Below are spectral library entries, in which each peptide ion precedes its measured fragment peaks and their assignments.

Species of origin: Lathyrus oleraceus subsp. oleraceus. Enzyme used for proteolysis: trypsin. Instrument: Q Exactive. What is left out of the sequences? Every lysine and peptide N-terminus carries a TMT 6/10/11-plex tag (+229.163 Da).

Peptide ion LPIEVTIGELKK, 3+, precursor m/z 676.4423
120.081	1	?
155.126	1	?
173.149	8	?
176.160	2	?
183.149	21	?
186.153	6	?
188.160	4	?
201.123	2	?
211.144	13	?
215.139	1	?
229.166	4	?
229.185	2	?
230.170	100	intact tag
243.134	2	?
253.248	88	?
255.252	66	?
257.261	43	?
259.267	24	?
294.145	1	?
311.238	1	?
312.155	2	?
312.191	1	?
313.243	1	?
314.256	1	?
315.259	36	a1
340.186	21	internal-PIE
342.251	1	?
343.254	37	b1
349.305	2	?
367.270	1	y2++
376.276	12	y1
411.259	2	?
425.239	1	?
439.255	6	internal-PIEV
440.307	3	b2
522.291	6	?
525.396	1	a3
540.303	3	internal-PIEVT
553.391	6	b3
578.414	2	?
635.375	1	?
653.385	1	internal-PIEVTI
654.434	2	a4
657.412	2	internal-GELK
682.433	15	b4
689.494	2	?
691.497	3	?
733.532	5	y2
781.501	5	b5
834.026	1	y11-H2O++
846.617	12	y3
864.541	2	b6-H2O
871.546	1	?
875.554	3	?
877.561	6	?
882.552	4	b6
936.595	2	?
975.659	3	y4
990.648	3	?
1032.681	29	y5
1089.685	2	?
1091.694	4	?
1145.763	13	y6
1153.813	1	?
1181.702	2	b9
1188.751	1	?
1190.765	2	?
1202.781	1	?
1246.814	21	y7
1317.796	1	?
1319.803	2	?
1345.888	10	y8
1456.901	1	y9-H2O
1474.924	13	y9
1511.935	1	?
1512.912	1	?
1526.937	2	?
1527.950	3	?
1528.932	3	?
1529.947	8	?
1588.003	3	y10
1643.032	1	?
1685.061	23	y11
1711.050	1	?
1719.079	1	?
1870.177	6	?
1947.720	1	?
2027.307	26	prec
Certainty: 99%

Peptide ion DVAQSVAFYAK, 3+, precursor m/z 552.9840
119.049	2	?
120.081	48	imm. F
136.076	35	imm. Y
141.102	1	?
153.066	3	?
159.113	4	internal-SV-CO
173.150	1	?
175.119	2	?
180.077	1	?
181.061	3	?
186.153	1	?
187.108	3	internal-SV
188.159	2	?
191.118	7	internal-AF-CO
198.087	9	?
199.071	1	?
207.113	3	?
208.639	1	?
219.113	3	internal-AF
230.170	29	intact tag
247.197	1	?
248.180	2	?
251.248	35	?
255.257	35	?
257.261	34	?
259.266	30	?
269.125	2	?
273.212	4	?
283.144	9	?
331.254	1	?
342.697	1	?
345.197	25	b1
351.312	2	?
359.250	2	y1-NH3
376.275	49	y1
416.270	12	a2
443.282	1	?
444.266	46	b2
446.309	2	?
447.313	76	y2
457.297	1	?
487.308	6	a3
514.296	2	?
515.303	73	b3
532.329	13	?
592.367	1	y3-H2O
609.372	1	?
610.376	45	y3
615.366	9	a4
631.326	1	?
642.360	1	?
643.361	61	b4
686.405	2	?
695.357	3	?
700.383	2	?
702.398	13	a5
711.374	2	?
712.382	100	b5-H2O
729.389	1	?
730.393	73	b5
757.445	17	y4
766.428	3	?
783.456	6	?
801.469	6	a6
811.452	14	b6-H2O
828.482	10	y5
829.463	15	b6
872.502	1	a7
900.499	19	b7
1104.638	2	?
Certainty: 99%